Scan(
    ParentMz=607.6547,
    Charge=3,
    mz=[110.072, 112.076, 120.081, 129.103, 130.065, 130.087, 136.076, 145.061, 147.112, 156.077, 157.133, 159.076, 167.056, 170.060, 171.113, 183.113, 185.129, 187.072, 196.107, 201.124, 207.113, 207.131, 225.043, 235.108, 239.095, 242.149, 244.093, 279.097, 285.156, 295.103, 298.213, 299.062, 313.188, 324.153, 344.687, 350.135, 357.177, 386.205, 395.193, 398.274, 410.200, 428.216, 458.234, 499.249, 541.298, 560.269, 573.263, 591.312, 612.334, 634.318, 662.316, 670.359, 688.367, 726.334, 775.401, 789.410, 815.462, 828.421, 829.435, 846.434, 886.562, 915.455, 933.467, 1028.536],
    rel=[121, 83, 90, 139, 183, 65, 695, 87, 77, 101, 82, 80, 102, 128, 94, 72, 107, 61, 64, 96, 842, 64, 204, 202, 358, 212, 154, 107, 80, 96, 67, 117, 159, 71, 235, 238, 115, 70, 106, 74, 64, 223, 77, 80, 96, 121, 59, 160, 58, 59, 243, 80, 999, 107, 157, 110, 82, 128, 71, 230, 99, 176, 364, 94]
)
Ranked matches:
1. AYDAGLALLSGTPPEAFK, 0.99
Mods: none
Chemical formula: C84H129N19O26
Calculated mass: 1819.9356 Da
Backbone bonds with an ion: 11 of 17
Source protein: Ancillary SecYEG translocon subunit (C7S16_0919, A0AAW9CWU6)
Protein positions: 141-158
Neutral mass: 1819.942 Da
Ion assignments: 147.11 -> y1, 183.11 -> y3^2, 591.31 -> y5, 688.37 -> y6, 344.69 -> y6^2, 789.41 -> y7, 846.43 -> y8, 933.47 -> y9, 235.11 -> b2, 350.14 -> b3, 662.32 -> b7, 775.40 -> b8, 129.10 -> y1-18, 130.09 -> y1-17, 670.36 -> y6-18, 386.21 -> y7-18^2, 828.42 -> y8-18, 915.46 -> y9-18, 458.23 -> y9-18^2, 1028.54 -> y10-18, 573.26 -> b6-18, 207.11 -> a2, 634.32 -> a7, 145.06 -> int. SG, 157.13 -> int. LA-28, 159.08 -> int. GT, 171.11 -> int. GL, 185.13 -> int. LA, 187.07 -> int. DA, 201.12 -> int. LS, 242.15 -> int. AGL, 244.09 -> int. DAG, 279.10 -> int. YD, 298.21 -> int. LAL, 313.19 -> int. AGLA, 324.15 -> int. PPE, 357.18 -> int. DAGL, 395.19 -> int. PPEA, 120.08 -> imm. F, 136.08 -> imm. Y

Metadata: The study's record names Homo sapiens and Burkholderia thailandensis. The sample: extract: total lysate (input); fraction: gel band 9. Proteins were cut into peptides with trypsin. Instrument for these spectra: Q Exactive.